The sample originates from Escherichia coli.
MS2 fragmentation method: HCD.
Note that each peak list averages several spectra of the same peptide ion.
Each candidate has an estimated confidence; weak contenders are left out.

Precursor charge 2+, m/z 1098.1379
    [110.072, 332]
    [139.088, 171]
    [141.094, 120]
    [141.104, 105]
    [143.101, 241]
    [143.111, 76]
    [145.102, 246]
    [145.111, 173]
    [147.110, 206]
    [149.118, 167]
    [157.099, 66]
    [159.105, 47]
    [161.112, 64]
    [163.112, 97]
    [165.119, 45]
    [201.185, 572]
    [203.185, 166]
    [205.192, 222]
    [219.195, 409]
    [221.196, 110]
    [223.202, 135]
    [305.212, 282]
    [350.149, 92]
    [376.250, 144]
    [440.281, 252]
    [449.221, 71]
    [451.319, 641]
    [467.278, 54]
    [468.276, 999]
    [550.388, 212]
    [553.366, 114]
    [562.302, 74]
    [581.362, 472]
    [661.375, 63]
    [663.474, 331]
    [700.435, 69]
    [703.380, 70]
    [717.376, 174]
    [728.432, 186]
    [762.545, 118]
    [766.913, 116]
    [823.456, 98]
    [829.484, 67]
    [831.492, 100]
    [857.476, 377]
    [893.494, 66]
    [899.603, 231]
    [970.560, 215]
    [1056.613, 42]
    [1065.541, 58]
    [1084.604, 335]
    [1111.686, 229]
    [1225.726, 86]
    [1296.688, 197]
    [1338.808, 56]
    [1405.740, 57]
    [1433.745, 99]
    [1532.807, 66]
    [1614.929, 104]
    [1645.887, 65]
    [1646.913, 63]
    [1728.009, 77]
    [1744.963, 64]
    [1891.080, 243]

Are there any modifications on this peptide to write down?
Yes: an iTRAQ 8-plex tag on the N-terminus and an iTRAQ 8-plex tag on K13.

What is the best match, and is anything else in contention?
[iTRAQ8plex]-YIFELNPDHVLVK[iTRAQ8plex] (0.99)

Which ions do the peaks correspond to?
110.072 is immonium H; 305.212 is cleaved tag; 350.149 is PDH internal; 440.281 is a1; 449.221 is PDHV internal; 451.319 is y1; 468.276 is b1; 550.388 is y2; 553.366 is a2; 562.302 is PDHVL internal; 581.362 is b2; 661.375 is PDHVLV internal; 663.474 is y3; 700.435 is a3; 717.376 is b9++; 728.432 is b3; 762.545 is y4; 766.913 is b10++; 823.456 is b11++; 829.484 is a4; 857.476 is b4; 899.603 is y5; 970.560 is b5; 1056.613 is a6; 1084.604 is b6; 1111.686 is y7; 1225.726 is y8; 1296.688 is b8; 1338.808 is y9; 1405.740 is a9; 1433.745 is b9; 1532.807 is b10; 1614.929 is y11; 1645.887 is b11; 1646.913 is b11 13C; 1728.009 is y12; 1744.963 is b12

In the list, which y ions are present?
y1, y2, y3, y4, y5, y7, y8, y9, y11 and y12.

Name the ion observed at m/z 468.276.
You are looking at b1 at m/z 468.276, which corresponds to the first residue (Y), charge 1+.